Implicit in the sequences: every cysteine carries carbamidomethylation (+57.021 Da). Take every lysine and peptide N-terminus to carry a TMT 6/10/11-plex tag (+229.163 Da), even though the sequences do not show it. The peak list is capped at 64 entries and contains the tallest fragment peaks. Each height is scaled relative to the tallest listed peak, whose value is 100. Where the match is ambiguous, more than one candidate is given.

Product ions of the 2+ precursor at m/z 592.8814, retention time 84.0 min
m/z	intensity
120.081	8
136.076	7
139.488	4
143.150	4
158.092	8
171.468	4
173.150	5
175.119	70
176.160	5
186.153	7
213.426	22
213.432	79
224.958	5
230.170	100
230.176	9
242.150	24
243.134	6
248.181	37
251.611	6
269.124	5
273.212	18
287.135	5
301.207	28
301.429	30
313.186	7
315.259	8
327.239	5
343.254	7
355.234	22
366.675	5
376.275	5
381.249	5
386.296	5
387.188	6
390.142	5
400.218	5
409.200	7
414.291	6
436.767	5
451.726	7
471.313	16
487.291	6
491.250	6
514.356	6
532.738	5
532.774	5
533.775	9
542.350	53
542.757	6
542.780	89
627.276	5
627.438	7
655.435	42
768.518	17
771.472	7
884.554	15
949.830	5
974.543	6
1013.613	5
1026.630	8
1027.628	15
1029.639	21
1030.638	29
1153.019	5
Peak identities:
  175.12 y1 +R
  771.47 y7
  884.55 y8 +L
  301.21 b1 +A
  414.29 b2 +L
  471.31 b3 +G
  542.35 b4 +A
  655.44 b5 +L
  768.52 b6 +L
  158.09 y1-NH3
  287.14 y2-NH3
  400.22 y3-NH3
  273.21 a1
  386.30 a2
  514.36 a4
  627.44 a5
  242.15 internal LGA
  355.23 internal LGAL
  230.17 cleaved tag
Proposed sequence: ALGALLLER (0.99)
Mods: only the fixed ones
Theoretical neutral mass: 1183.7491 Da
Mass error: -0.8 ppm
Organism: Mus musculus
Observed mass: 1183.748 Da
Residues the ladder does not order: L7-E8

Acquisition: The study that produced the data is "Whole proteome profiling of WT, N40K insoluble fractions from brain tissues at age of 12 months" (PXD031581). Sample from Mus musculus. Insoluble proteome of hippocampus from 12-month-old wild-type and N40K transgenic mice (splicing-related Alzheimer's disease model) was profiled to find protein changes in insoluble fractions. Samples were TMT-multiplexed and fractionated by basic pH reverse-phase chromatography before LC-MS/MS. Sample details: run type: fraction series; material: hippocampus; time: 12 months of age; extract: RIPA-insoluble fraction (8 M urea, 2% SDS); tmt mix: wild type and N40K transgenic; fraction: 30. Proteins were subjected to digestion with trypsin. Instrument: Q Exactive HF, HCD.